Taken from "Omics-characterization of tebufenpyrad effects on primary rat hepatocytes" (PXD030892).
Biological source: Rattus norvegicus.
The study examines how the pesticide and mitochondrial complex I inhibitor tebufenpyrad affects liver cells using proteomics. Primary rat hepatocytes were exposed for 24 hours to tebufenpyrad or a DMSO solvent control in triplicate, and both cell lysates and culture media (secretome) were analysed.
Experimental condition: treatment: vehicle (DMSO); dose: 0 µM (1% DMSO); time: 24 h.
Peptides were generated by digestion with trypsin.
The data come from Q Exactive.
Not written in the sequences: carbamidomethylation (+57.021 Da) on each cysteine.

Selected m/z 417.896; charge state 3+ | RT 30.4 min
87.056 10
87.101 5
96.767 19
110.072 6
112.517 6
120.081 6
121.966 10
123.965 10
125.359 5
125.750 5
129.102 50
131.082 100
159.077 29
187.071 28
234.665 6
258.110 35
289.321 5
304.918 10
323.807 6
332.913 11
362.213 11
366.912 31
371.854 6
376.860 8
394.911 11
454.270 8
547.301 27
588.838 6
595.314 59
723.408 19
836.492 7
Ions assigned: y(5) (595.314), y(6) (723.408), y(6)^2 (362.213), y(7) (836.492), y(8)^2 (454.270), y(10)^2 (547.301), b(2) (159.077), a(2) (131.082), internal GE (187.071)
Call: SAGEALKGLYSR
Match probability: 90%
Modified residues: none | Calculated monoisotopic mass: 1250.6619 Da | Cleavages seen: 5 of 11 | Observed mass: 1250.666 Da | Stretches of unproven order: S1-A2, G3-E4, G8-R12